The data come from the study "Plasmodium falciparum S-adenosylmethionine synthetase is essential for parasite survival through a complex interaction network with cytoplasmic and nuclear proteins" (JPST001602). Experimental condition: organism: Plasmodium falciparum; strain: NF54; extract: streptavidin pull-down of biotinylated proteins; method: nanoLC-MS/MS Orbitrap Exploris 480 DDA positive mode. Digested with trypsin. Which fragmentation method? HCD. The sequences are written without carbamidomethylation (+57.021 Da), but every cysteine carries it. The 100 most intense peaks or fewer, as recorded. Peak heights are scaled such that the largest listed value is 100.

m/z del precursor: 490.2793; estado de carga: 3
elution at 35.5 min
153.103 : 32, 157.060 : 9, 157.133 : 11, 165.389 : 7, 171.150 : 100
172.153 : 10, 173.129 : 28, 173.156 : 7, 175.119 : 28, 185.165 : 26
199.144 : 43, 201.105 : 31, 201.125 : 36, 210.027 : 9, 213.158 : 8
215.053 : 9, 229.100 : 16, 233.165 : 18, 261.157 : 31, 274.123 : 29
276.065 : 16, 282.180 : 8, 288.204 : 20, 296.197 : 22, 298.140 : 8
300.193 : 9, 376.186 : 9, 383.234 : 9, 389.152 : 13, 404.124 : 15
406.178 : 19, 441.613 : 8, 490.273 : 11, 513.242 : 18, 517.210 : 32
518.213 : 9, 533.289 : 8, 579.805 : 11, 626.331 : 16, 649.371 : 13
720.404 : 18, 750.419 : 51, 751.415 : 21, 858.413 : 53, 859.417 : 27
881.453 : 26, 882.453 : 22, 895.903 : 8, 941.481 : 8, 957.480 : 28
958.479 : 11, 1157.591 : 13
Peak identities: a2 = 171.15, a2 iso1 = 172.15, b2 = 199.14, y2 = 261.16, int. VLS-H2O = 282.18, int. VLS = 300.19, y3 = 376.19, y4 = 513.24, y5 = 626.33, y7 = 858.41, y7 iso1 = 859.42, y8 = 957.48, y8 iso1 = 958.48, y10 = 1157.59
Top candidate: VVLSLVTMLHDNK (prob. 0.99)
Formula: C65H113N17O19S
Calculated mass: 1467.8119 Da
Precursor mass error: +2.8 ppm
Bond coverage: 8 of 12
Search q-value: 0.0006